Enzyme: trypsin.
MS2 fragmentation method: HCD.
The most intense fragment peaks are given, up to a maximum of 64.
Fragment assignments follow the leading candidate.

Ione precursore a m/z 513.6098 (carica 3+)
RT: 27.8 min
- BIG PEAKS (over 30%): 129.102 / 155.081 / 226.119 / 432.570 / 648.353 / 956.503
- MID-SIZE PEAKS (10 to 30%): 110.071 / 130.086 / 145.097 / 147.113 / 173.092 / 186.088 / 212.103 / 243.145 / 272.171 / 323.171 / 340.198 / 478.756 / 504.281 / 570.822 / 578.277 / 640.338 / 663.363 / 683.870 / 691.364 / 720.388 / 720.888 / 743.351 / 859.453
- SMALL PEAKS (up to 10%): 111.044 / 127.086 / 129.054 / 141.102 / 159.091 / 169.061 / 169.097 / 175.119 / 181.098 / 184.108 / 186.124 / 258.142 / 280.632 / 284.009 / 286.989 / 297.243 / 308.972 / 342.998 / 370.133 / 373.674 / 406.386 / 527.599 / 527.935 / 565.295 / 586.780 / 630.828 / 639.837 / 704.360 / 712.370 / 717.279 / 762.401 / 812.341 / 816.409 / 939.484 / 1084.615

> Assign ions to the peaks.
147.113 (y1+ +K); 578.277 (y5+); 691.364 (y6+ +L); 762.401 (y7+ +A); 859.453 (y8+ +P); 956.503 (y9+ +P); 478.756 (y9++); 648.353 (y12++ +PNK); 432.570 (y12+++); 683.870 (y13++ +A); 173.092 (b2+ +AT); 129.102 (y1-H2O+); 130.086 (y1-NH3+); 258.142 (y2-H2O+); 939.484 (y9-NH3+); 639.837 (y12-NH3++); 155.081 (b2-H2O+); 226.119 (b3-H2O+); 323.171 (b4-H2O+); 145.097 (a2+); 141.102 (internal AP-CO); 169.097 (internal AP); 184.108 (internal PN-CO); 212.103 (internal PN); 243.145 (internal NK); 340.198 (internal PNK)

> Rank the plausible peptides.
ATAPNKPPALSNTEK
Probability correct: 99%
Alternative assignments: none in contention